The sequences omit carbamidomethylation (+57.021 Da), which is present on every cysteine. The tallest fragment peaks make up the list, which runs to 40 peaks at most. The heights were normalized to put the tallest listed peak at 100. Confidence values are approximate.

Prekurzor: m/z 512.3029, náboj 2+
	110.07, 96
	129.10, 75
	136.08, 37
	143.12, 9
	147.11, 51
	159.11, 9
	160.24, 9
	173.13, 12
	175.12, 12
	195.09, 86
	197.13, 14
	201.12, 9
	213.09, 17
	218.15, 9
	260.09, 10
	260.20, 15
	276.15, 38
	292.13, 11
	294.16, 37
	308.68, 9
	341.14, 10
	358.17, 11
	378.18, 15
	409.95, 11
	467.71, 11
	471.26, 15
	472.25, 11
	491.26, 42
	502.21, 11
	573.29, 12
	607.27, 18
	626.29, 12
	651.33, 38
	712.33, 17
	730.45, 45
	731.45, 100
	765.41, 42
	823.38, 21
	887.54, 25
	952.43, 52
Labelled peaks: immonium H = 110.07; y1-H2O = 129.10; immonium Y = 136.08; y1 = 147.11; b2 = 195.09; internal-VP = 197.13; y2 = 260.20; b3-H2O = 276.15; b3 = 294.16; internal-PPY = 358.17; internal-PPYL = 471.26; b6 = 651.33; y6 = 730.45
Top candidate: HGVPPYLLK [probable, 95%]
PTMs: none | Elemental formula: C50H78N12O11 | Mass error: -0.1 ppm | Cleavages seen: 5 of 8 | Protein: Cytosol aminopeptidase (S-Lap8, Q7K5K9) | Residues: 505-513 | Species: Drosophila melanogaster | Order not shown by the fragments: H1-G2, P4-Y6

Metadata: The sample was taken from Drosophila melanogaster. Sample conditions: strain: w1118; material: sperm from seminal vesicles; time: 7 days old; medium: cornmeal medium. Digestion was done with trypsin. Note that the instrument was Q Exactive.